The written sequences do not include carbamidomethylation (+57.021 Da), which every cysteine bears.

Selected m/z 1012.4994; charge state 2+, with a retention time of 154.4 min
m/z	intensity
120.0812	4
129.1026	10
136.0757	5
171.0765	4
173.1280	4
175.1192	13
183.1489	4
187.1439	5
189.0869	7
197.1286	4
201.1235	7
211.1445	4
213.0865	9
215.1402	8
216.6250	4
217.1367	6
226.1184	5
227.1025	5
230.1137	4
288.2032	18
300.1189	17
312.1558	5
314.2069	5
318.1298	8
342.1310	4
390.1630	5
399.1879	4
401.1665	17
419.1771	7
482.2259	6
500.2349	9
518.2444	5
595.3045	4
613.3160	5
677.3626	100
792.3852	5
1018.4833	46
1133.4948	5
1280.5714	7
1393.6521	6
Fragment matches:
y1 +R 175.1192
y2 +I 288.2032
y5 +PYE 677.3626
y6 +D 792.3852
y8 +PE 1018.4833
y10 +FD 1280.5714
y11 +L 1393.6521
b2 +TS 189.0869
b3 +E 318.1298
b4 +T 419.1771
b5 +V 518.2444
b2-H2O 171.0765
b3-H2O 300.1189
b4-H2O 401.1665
b5-H2O 500.2349
b6-H2O 613.3160
int(TV-CO) 173.1280
int(TV) 201.1235
int(DP) 213.0865
int(PE) 227.1025
int(TVL) 314.2069
int(DPE) 342.1310
int(PYE) 390.1630
imm. F 120.0812
imm. Y 136.0757
Sequence: TSETVLLFDPEDPYEIR
Confidence: 99%
PTMs: none | Mass error: +2.8 ppm | Intensity explained: 80% | Backbone bonds with an ion: 11 of 16 | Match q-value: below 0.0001 | Protein's organism: Proteus mirabilis

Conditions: Organisms in this study: Candida albicans and Proteus mirabilis HI4320. For digestion, trypsin was used. Instrument: Q Exactive HF.